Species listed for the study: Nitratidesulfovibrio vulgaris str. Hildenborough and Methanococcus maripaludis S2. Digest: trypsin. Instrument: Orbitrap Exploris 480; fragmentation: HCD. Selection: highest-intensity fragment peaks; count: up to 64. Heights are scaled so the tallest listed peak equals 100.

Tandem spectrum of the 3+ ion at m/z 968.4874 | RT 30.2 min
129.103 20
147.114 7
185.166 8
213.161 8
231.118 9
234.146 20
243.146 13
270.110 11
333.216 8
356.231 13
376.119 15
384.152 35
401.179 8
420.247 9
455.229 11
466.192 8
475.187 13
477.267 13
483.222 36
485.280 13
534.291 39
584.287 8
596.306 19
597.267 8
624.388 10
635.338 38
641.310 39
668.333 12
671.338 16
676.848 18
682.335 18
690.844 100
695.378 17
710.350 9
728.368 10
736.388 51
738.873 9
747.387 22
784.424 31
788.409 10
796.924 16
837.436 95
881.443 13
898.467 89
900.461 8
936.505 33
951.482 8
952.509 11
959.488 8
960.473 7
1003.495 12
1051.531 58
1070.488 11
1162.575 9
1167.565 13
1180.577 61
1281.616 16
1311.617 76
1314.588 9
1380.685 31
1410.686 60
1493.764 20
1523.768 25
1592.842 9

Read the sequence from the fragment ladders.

For precursor m/z 968.4874 and charge 3+: neutral mass 2902.440 Da.

y series, read from the C-terminus, starting from water plus a proton (19.018):
y1 147.114: +128.096 = K
y2 234.146: +87.032 = S
y3 333.216: +99.070 = V
y4 420.247: +87.031 = S
y5 477.267: +57.020 = G
y6 534.291: +57.024 = G
y7 635.338: +101.047 = T
y8 736.388: +101.050 = T
y9 837.436: +101.048 = T
y10 936.505: +99.069 = V
y11 1051.531: +115.026 = D
y12 1180.577: +129.046 = E
y13 1311.617: +131.040 = M
y14 1410.686: +99.069 = V
y15 1523.768: +113.082 = L/I
From the last y ion to the intact peptide (MH+): 1379.68 = an unassigned stretch

Start at 1.007 (a proton) and follow the b series from the N-terminus:
b2 243.146: +242.139 = maybe E + L/I, or K + N; order not shown
b3 356.231: +113.085 = L/I
b ion 671.338: +315.107 = maybe E + W; order not shown
b ion 784.424: +113.086 = L/I
b ion 898.467: +114.043 = N
b ion 1167.565: +269.098 = an unassigned stretch
b ion 1281.616: +114.051 = N
b ion 1380.685: +99.069 = V
b ion 1493.764: +113.079 = L/I
b ion 1592.842: +99.078 = V

The steps fix [gap 242.139]L[gap 315.107]LN[gap 269.098]NVLVMEDVTTTGGSVSK, where a mass stands for residues that they leave open. Any L could be I.

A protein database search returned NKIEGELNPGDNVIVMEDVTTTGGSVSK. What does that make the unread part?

Gap 242.139 -> NK (242.138)
Gap 315.107 -> EGE (315.107)
Gap 269.098 -> PGD (269.101)
The peptide's calculated mass is 2902.423 Da.

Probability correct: 99%
What each peak is: 129.10 (y1-H2O+) | 147.11 (y1+) | 185.17 (internal-VI-CO) | 213.16 (internal-VI) | 231.12 (internal-VM) | 234.15 (y2+) | 243.15 (b2+) | 270.11 (internal-PGD) | 333.22 (y3+) | 356.23 (b3+) | 376.12 (internal-MED) | 384.15 (internal-NPGD) | 420.25 (y4+) | 475.19 (internal-VMED) | 477.27 (y5+) | 483.22 (internal-PGDNV) | 534.29 (y6+) | 584.29 (b11++) | 596.31 (internal-PGDNVI) | 635.34 (y7+) | 641.31 (b12++) | 671.34 (b6+) | 682.34 (b13-NH3++) | 690.84 (b13++) | 736.39 (y8+) | 738.87 (b14-NH3++) | 747.39 (b14++) | 784.42 (b7+) | 788.41 (b15-NH3++) | 796.92 (b15++) | 837.44 (y9+) | 881.44 (b8-NH3+) | 898.47 (b8+) | 936.51 (y10+) | 1003.50 (y20++) | 1051.53 (y11+) | 1167.57 (b11+) | 1180.58 (y12+) | 1281.62 (b12+) | 1311.62 (y13+) | 1380.69 (b13+) | 1410.69 (y14+) | 1493.76 (b14+) | 1523.77 (y15+) | 1592.84 (b15+)